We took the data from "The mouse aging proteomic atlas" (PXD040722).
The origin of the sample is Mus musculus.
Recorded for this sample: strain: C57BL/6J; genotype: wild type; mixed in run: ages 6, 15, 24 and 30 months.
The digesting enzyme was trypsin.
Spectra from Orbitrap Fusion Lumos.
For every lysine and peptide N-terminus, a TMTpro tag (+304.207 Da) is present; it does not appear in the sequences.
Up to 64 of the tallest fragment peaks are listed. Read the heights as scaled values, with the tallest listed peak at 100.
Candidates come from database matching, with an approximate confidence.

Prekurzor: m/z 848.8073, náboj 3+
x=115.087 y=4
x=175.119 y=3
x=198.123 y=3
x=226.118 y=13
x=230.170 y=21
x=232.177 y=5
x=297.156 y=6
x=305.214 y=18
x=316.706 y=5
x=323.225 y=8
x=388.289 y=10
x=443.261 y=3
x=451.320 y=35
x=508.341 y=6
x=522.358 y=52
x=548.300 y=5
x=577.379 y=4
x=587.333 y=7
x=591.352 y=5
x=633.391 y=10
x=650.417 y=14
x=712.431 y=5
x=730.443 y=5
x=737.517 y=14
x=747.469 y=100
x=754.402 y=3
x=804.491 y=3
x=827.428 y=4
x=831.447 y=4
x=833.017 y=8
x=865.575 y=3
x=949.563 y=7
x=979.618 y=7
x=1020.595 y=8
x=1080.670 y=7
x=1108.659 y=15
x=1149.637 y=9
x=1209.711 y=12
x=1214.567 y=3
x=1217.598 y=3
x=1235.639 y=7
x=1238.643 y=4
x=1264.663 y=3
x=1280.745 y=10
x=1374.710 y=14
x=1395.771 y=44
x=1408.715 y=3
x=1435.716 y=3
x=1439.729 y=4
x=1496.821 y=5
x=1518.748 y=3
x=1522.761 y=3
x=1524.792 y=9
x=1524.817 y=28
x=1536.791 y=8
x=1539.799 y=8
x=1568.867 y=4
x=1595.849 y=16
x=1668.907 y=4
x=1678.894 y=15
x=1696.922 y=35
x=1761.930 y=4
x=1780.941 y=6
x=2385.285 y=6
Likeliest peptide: KQNETADEATTPQAK
Assignment confidence: 0.99
Other possibilities: -
PTMs: only the fixed ones; Molecular formula: C90[13C]21H185N23[15N]6O37; Calculated monoisotopic mass: 2543.4013 Da; Mass error: -0.5 ppm; Share of listed intensity explained: 65%; Backbone bonds with an ion: 13 of 14; From protein: Nucleolar and coiled-body phosphoprotein 1 (Nolc1, E9Q5C9); Position in protein: 590-604; Species: Mus musculus; Observed mass: 2543.400 Da
Peak annotations: 451.320 y1; 522.358 y2; 650.417 y3; 747.469 y4; 949.563 y6; 1020.595 y7; 1149.637 y8; 1264.663 y9; 737.517 b1; 865.575 b2; 979.618 b3; 1108.659 b4; 1209.711 b5; 1280.745 b6; 1395.771 b7; 1524.817 b8; 1595.849 b9; 633.391 y3-17; 730.443 y4-17; 754.402 b8-17^2; 1678.894 b10-18; 1080.670 a4; 1496.821 a8; 198.123 int(PQ-28); 226.118 int(PQ); 297.156 int(PQA); 305.214 tag ion